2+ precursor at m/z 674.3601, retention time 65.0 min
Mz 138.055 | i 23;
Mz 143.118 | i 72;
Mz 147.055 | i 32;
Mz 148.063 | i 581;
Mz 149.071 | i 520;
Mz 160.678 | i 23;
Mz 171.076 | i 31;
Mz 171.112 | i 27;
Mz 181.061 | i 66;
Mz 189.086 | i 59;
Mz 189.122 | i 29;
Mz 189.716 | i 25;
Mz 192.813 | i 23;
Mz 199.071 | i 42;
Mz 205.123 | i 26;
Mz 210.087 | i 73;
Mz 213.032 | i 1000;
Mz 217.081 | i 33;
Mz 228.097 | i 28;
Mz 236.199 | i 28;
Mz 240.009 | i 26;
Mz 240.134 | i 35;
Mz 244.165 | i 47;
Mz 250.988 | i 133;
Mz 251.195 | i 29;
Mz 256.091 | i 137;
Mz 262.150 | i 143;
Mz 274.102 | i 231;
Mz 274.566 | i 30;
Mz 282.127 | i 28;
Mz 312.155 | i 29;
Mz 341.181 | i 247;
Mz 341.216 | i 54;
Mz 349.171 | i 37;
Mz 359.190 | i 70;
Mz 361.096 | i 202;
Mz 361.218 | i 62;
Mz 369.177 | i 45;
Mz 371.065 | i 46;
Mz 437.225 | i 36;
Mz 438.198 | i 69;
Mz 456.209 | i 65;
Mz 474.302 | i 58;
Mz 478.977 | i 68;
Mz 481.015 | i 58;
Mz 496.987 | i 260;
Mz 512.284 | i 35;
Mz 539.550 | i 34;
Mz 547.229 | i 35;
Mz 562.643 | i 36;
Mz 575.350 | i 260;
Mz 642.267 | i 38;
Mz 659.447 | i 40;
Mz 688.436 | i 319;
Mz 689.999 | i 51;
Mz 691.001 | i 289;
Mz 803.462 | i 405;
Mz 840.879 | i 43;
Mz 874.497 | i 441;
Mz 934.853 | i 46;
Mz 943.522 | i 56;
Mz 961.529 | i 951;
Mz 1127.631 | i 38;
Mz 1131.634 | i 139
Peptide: ESGLSADLTLVSR
Match confidence: near certain
Calculated monoisotopic mass: 1346.7042 Da
Bonds covered: 10 of 12
From protein: Pyridine nucleotide-disulfide oxidoreductase (THSYN_09305, A0A2K8U6A9)
Residues: 22-34
Species: Candidatus Thiodictyon
Measured neutral mass: 1346.706 Da
Assigned peaks:
143.118	int GL-CO
171.112	int GL
189.086	a2+
199.071	b2-H2O+
217.081	b2+
256.091	b3-H2O+
262.150	y2+
274.102	b3+
361.218	y3+
369.177	b4-H2O+
456.209	b5-H2O+
474.302	y4+
575.350	y5+
642.267	b7-H2O+
688.436	y6+
803.462	y7+
874.497	y8+
943.522	y9-H2O+
961.529	y9+
1131.634	y11+

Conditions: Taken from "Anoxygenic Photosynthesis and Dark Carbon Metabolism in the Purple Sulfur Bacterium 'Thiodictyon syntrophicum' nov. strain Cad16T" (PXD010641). The origin of the sample is Candidatus Thiodictyon syntrophicum str. Cad16. Recorded for this sample: strain: Cad16T; genome: GCA_002813775.1; material: cells from in situ dialysis bag culture; medium: autotrophic Pfennig's medium II; setting: Lake Cadagno chemocline, in situ. Enzymatic digestion was performed using trypsin. Instrument: Q Exactive; fragmentation: HCD.